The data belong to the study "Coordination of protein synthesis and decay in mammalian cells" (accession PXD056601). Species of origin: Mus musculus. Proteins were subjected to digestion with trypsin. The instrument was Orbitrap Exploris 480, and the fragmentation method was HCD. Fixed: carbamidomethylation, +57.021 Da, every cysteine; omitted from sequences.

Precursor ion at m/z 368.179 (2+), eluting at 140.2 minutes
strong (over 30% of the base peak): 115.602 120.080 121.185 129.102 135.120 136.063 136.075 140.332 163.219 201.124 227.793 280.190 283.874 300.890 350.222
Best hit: LSEGDSK (prob. 0.60)
Measured neutral mass: 734.343 Da
Identified fragments: y1-H2O = 129.10 | b2 = 201.12